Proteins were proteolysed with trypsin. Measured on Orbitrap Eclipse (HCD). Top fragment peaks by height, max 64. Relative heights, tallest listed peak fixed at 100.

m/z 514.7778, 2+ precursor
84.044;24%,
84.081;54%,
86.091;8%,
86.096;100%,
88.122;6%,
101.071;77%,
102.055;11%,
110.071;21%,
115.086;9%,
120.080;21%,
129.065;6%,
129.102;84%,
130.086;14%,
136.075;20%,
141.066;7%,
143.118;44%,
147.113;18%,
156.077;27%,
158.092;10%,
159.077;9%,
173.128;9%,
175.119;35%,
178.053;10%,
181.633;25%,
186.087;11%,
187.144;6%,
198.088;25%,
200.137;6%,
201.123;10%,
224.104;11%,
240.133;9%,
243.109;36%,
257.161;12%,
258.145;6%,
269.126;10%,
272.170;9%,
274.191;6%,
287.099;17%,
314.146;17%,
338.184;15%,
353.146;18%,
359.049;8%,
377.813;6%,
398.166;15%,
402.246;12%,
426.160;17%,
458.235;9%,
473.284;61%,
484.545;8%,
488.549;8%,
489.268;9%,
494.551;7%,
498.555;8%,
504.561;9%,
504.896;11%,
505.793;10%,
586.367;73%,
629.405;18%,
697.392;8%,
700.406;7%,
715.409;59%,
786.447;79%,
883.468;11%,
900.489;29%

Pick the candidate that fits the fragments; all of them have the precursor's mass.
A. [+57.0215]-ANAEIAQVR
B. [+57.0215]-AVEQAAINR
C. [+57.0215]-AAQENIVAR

Candidate A.

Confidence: high, 85%
Peak labels:
175.119 → y1
402.246 → y3
473.284 → y4
586.367 → y5
715.409 → y6
786.447 → y7
900.489 → y8
129.065 → b1
243.109 → b2
314.146 → b3
158.092 → y1-17
257.161 → y2-17
697.392 → y6-18
883.468 → y8-17
426.160 → b4-17
101.071 → a1
186.087 → internal NA
84.044 → immonium E-18
86.096 → immonium L/I
102.055 → immonium E